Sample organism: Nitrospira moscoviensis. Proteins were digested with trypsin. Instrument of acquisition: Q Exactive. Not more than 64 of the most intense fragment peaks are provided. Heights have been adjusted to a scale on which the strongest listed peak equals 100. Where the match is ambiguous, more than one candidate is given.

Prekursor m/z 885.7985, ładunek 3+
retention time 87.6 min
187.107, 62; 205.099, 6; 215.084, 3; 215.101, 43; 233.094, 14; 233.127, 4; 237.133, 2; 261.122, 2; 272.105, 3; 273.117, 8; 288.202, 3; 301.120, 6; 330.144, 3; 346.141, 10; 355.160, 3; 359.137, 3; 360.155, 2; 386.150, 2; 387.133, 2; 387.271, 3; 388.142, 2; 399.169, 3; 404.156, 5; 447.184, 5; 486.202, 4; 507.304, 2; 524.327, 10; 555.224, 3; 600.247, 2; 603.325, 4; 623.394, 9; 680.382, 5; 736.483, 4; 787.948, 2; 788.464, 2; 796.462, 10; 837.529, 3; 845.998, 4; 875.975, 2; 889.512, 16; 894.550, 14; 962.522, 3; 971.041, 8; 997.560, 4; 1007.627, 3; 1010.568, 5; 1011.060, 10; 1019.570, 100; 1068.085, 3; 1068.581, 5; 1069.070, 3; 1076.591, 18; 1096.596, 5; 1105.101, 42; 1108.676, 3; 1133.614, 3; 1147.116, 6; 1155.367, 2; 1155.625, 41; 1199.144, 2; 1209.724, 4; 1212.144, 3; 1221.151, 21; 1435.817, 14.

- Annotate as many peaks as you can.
  288.202	y2 +LR
387.271	y3 +V
524.327	y4 +H
623.394	y5 +V
736.483	y6 +L
837.529	y7 +T
894.550	y8 +G
1007.627	y9 +L
1108.676	y10 +T
1209.724	y11 +T
1435.817	y13 +PE
796.462	y14^2+ +R
845.998	y15^2+ +V
889.512	y16^2+ +S
971.041	y17^2+ +Y
1019.570	y18^2+ +P
1076.591	y19^2+ +N
1105.101	y20^2+ +G
1155.625	y21^2+ +T
1221.151	y22^2+ +M
215.101	b2 +DV
346.141	b3 +M
447.184	b4 +T
507.304	y4-NH3
787.948	y14-NH3^2+
962.522	y17-NH3^2+
1010.568	y18-H2O^2+
1011.060	y18-NH3^2+
1068.085	y19-NH3^2+
1096.596	y20-NH3^2+
1147.116	y21-NH3^2+
1212.144	y22-H2O^2+
486.202	b5-H2O
600.247	b6-H2O
187.107	a2
205.099	internal-MT-CO
215.084	internal-MT-H2O
233.094	internal-MT
233.127	internal-PY-CO
237.133	internal-VH
261.122	internal-PY
273.117	internal-TGN
404.156	internal-MTGN
603.325	internal-PYSVR
1068.581	y19-NH3^2+ iso1

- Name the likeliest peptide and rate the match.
  DVMTGNPYSVRPETTLGTLVHVLR (very strong)

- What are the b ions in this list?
  b2, b3 and b4.

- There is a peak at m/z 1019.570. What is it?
  It is y18^2+ at m/z 1019.570: the last 18 residues (PYSVRPETTLGTLVHVLR), charge 2+.

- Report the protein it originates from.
  CBS domain-containing protein (NITMOv2_3859, A0A0K2GH30), residues 86 to 109.